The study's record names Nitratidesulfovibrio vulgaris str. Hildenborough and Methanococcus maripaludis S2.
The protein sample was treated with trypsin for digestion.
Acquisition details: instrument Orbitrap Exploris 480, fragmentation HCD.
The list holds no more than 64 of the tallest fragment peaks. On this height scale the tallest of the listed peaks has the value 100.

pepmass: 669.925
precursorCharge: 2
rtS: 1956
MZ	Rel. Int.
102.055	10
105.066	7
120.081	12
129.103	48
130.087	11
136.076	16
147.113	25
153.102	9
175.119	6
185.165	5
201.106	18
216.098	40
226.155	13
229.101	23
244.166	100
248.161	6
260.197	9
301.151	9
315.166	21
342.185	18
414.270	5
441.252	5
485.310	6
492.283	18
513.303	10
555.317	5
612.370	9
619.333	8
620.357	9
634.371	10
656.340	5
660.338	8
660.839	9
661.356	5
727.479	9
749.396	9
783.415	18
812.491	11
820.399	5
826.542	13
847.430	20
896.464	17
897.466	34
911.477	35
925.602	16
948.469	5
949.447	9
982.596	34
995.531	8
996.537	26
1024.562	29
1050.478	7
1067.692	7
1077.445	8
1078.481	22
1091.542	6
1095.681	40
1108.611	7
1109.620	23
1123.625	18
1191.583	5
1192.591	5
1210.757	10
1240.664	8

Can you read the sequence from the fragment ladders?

Precursor: m/z 669.925; charge: 2+; neutral mass: 1337.835 Da.

y series (read from the C-terminus; start 19.018, water plus a proton):
y1 147.113: +128.095 = K
y2 244.166: +97.053 = P
y4 414.270: +170.104 = a mass that would fit A + V, or G + L/I
y(n) 727.479: +313.209 = a gap, not read here
y(n) 826.542: +99.063 = V
y(n) 925.602: +99.060 = V
How far from the last y ion to MH+? 413.24 = a gap, not read here

b fragments, read from the N-terminus, starting with one proton (1.007):
b(n) 301.151: +300.144 = a gap, not read here
b(n) 513.303: +212.152 = a mass that would fit L/I + V
b(n) 612.370: +99.067 = V
b(n) 812.491: +200.121 = a mass that would fit L/I + S, or T + V
b(n) 982.596: +170.105 = a mass that would fit A + V, or G + L/I
b(n) 1095.681: +113.085 = L/I
Step from the final b ion to the whole peptide (MH+ - H2O): 225.15 = a mass that would fit K + P

Across the two ladders, b 301.151 to the complement of y 925.602: 113.10 = L/I
Across the two ladders, b 812.491 to the complement of y 414.270: 113.09 = L/I
Across the two ladders, b 982.596 to the complement of y 414.270: 57.02 = G

From these steps alone: [300.144]LVV[200.121]LGLPK. Any L could be I.

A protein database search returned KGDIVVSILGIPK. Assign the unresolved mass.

300.144 = KGD (calculated 300.143)
200.121 = SI (calculated 200.116)
Peptide mass: 1337.828 Da (calculated).

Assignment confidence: 0.99
Ion assignments:
129.103 → y1-H2O
130.087 → y1-NH3
147.113 → y1
226.155 → y2-H2O
244.166 → y2
301.151 → b3
414.270 → y4
485.310 → a5
513.303 → b5
612.370 → b6
727.479 → y7
812.491 → b8
826.542 → y8
925.602 → y9
982.596 → b10
1067.692 → a11
1095.681 → b11
1210.757 → y12